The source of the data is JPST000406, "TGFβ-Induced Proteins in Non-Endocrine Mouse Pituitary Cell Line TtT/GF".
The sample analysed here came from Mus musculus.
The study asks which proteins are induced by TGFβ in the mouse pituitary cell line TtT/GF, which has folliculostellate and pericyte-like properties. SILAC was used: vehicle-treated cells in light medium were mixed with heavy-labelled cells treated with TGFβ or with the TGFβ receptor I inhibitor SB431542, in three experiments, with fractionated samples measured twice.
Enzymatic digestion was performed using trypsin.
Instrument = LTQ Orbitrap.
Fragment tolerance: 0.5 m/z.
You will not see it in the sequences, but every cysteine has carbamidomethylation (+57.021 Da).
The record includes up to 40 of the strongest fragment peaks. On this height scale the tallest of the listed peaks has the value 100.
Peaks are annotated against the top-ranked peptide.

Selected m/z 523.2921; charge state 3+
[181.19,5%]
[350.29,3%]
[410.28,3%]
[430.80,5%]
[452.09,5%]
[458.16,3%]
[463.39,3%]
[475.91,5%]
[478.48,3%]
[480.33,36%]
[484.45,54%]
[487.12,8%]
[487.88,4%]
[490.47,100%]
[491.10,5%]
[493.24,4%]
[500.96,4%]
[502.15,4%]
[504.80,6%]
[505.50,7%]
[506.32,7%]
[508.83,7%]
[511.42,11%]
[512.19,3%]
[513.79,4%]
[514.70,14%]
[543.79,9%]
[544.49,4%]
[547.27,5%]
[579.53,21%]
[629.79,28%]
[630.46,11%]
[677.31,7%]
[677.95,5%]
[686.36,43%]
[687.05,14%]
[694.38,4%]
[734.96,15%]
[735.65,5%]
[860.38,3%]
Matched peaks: 181.19 y1 +R[Label:13C(6)], 410.28 y3 +ND, 547.27 y4 +H, 860.38 y7 +NQA, 430.80 y7 2+, 543.79 y9 2+ +LL, 579.53 y10 2+ +A, 629.79 y11 2+ +T, 686.36 y12 2+ +L, 734.96 y13 2+ +P, 490.47 y13 3+, 475.91 b9 2+, 511.42 b10 2+ +A, 694.38 b13 2+ +HND, 484.45 y13-H2O 3+
First choice: VPLTALLNQAHNDR[Label:13C(6)]
Estimated confidence: secure, 99%
Elemental formula: C61[13C]6H112N22O21
Calculated monoisotopic mass: 1566.8574 Da
Error: -1.8 ppm
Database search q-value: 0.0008
From protein: TRIO and F-actin-binding protein (Triobp, Q99KW3)
Location: 1694-1707
Observed mass: 1566.854 Da